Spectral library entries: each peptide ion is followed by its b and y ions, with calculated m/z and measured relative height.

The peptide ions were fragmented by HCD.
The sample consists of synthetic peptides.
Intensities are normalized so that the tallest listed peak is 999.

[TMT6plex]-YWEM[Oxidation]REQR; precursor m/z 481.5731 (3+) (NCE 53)
175.119 ... 882 "y1"
294.664 ... 100 "y4^2"
303.178 ... 733 "y2"
393.234 ... 999 "b1"
432.220 ... 266 "y3"
579.313 ... 233 "b2"
708.355 ... 100 "b3"

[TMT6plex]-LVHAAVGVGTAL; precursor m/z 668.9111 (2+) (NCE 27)
132.102 ... 12 "y1"
203.139 ... 96 "y2"
304.187 ... 48 "y3"
343.254 ... 12 "b1"
410.766 ... 253 "b6^2"
439.276 ... 999 "b7^2"
442.323 ... 48 "b2"
460.277 ... 60 "y5"
488.811 ... 782 "b8^2"
517.321 ... 795 "b9^2"
567.845 ... 831 "b10^2"
579.382 ... 84 "b3"
603.364 ... 505 "b11^2"
616.366 ... 84 "y7"
650.419 ... 96 "b4"
687.404 ... 24 "y8"
721.456 ... 205 "b5"
820.524 ... 289 "b6"
877.546 ... 96 "b7"
976.614 ... 96 "b8"
1033.636 ... 48 "b9"
1134.683 ... 12 "b10"

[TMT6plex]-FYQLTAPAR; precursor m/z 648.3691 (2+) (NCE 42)
175.119 ... 999 "y1"
246.156 ... 32 "y2"
343.209 ... 400 "y3"
377.239 ... 736 "b1"
414.246 ... 242 "y4"
515.294 ... 221 "y5"
540.302 ... 526 "b2"
628.378 ... 158 "y6"
668.361 ... 820 "b3"
756.436 ... 179 "y7"
781.445 ... 347 "b4"
882.492 ... 263 "b5"
919.500 ... 252 "y8"
953.529 ... 116 "b6"

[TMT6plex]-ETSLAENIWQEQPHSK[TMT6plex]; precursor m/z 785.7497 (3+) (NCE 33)
300.687 ... 240 "y3^2"
349.213 ... 220 "y4^2"
359.213 ... 70 "b1"
376.276 ... 150 "y1"
463.308 ... 470 "y2"
477.764 ... 20 "y6^2"
541.793 ... 30 "y7^2"
547.292 ... 70 "b3"
600.367 ... 240 "y3"
634.833 ... 50 "y8^2"
660.377 ... 280 "b4"
691.375 ... 20 "y9^2"
697.419 ... 999 "y4"
731.414 ... 300 "b5"
825.478 ... 60 "y5"
860.456 ... 340 "b6"
954.521 ... 160 "y6"
974.499 ... 769 "b7"
1082.579 ... 70 "y7"
1087.583 ... 569 "b8"
1268.658 ... 80 "y8"
1273.663 ... 100 "b9"
1530.764 ... 30 "b11"
1658.822 ... 20 "b12"

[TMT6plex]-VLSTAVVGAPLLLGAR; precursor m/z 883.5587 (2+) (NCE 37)
175.119 ... 260 "y1"
246.156 ... 20 "y2"
303.178 ... 80 "y3"
329.239 ... 999 "b1"
416.262 ... 70 "y4"
442.323 ... 500 "b2"
529.346 ... 350 "y5"
619.385 ... 10 "y13^2"
630.402 ... 250 "b4"
701.440 ... 470 "b5"
739.482 ... 190 "y7"
800.508 ... 420 "b6"
810.520 ... 70 "y8"
867.541 ... 360 "y9"
899.576 ... 210 "b7"
956.598 ... 170 "b8"
966.609 ... 310 "y10"
1027.635 ... 270 "b9"
1065.678 ... 210 "y11"
1136.715 ... 210 "y12"
1237.763 ... 200 "y13"
1324.795 ... 360 "y14"
1437.879 ... 400 "y15"

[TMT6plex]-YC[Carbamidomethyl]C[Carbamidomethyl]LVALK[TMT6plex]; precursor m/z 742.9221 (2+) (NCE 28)
376.276 ... 999 "y1"
393.234 ... 639 "b1"
489.360 ... 460 "y2"
553.264 ... 220 "b2"
560.397 ... 819 "y3"
659.465 ... 360 "y4"
713.295 ... 230 "b3"
772.549 ... 170 "y5"
826.379 ... 330 "b4"
925.447 ... 380 "b5"
932.580 ... 150 "y6"
996.484 ... 250 "b6"
1092.611 ... 230 "y7"
1109.568 ... 190 "b7"